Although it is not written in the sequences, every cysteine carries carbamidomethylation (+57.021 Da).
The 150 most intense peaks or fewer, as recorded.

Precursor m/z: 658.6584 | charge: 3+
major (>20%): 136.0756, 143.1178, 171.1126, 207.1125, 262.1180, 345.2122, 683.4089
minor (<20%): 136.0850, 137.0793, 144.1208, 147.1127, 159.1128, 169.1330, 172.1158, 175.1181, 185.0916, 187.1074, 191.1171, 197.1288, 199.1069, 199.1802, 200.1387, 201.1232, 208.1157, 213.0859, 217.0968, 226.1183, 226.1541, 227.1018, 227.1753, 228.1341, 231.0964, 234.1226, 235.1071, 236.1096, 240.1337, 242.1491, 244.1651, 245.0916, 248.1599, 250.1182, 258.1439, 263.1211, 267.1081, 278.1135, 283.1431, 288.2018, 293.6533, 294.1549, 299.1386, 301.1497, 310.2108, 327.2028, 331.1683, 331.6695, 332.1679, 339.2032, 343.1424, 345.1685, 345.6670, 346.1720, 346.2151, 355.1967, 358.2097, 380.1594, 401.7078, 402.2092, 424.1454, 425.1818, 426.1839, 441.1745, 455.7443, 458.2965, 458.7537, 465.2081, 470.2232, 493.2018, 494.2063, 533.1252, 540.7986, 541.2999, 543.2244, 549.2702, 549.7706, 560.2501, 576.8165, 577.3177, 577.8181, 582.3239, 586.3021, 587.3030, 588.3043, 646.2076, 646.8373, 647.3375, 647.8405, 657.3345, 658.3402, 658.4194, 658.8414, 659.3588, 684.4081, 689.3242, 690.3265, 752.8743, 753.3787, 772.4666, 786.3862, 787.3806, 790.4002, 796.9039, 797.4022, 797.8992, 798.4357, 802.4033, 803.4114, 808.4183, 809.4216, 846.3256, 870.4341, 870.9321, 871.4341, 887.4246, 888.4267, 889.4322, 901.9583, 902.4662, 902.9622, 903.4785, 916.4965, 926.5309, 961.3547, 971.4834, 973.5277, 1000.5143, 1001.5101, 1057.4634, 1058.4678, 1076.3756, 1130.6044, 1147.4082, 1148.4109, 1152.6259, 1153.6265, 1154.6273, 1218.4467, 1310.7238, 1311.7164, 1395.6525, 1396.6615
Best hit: AYFNYYPEKDPQIPTK
Confidence in the match: 99%
Error: -1.9 ppm | Intensity explained: 56% | Measured neutral mass: 1972.953 Da | Stretches of unproven order: A1-Y2, N4-Y6, P7-E8, P11-Q12
Peak assignments: 136.0756 Y immonium, 207.1125 a2, 345.2122 y3, 171.1126 internal-PT-CO, 262.1180 internal-FN, 683.4089 y6, 1152.6259 y10, 576.8165 y10++, 235.1071 b2, 425.1818 internal-YFN, 577.3177 y10++ iso1, 870.4341 y14++, 1153.6265 y10 iso1, 147.1127 y1, 870.9321 y14++ iso1, 339.2032 internal-PQI, 684.4081 y6 iso1, 470.2232 internal-PEKD, 137.0793 Y immonium iso1, 227.1018 internal-PE, 355.1967 internal-PEK, 208.1157 a2 iso1, 199.1069 internal-PT, 346.2151 y3 iso1, 250.1182 internal-NY-CO, 248.1599 y2, 441.1745 internal-NYY, 278.1135 internal-NY, 226.1183 internal-PQ, 797.4022 y13++ iso1, 796.9039 y13++, 426.1839 internal-YFN iso1, 871.4341 y14++ iso2, 240.1337 internal-EK-H2O, 242.1491 internal-QI, 327.2028 y3-H2O, 258.1439 internal-EK, 798.4357 y7, 217.0968 b2-H2O, 577.8181 y10++ iso2, 926.5309 y8, 213.0859 internal-DP, 458.2965 y4, 797.8992 y13++ iso2, 172.1158 internal-PT-CO iso1, 185.0916 internal-DP-CO, 234.1226 internal-FN-CO, 1154.6273 y10 iso2, 263.1211 internal-FN iso1, 236.1096 b2 iso1

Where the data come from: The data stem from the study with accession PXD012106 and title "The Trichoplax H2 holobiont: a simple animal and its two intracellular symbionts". Biological source: Trichoplax sp. H2. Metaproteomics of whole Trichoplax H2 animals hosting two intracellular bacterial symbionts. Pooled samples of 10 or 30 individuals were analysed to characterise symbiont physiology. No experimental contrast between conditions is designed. Sample conditions: material: whole animals. Proteins were digested with trypsin. The instrument in this experiment was Q Exactive; ions were fragmented by HCD.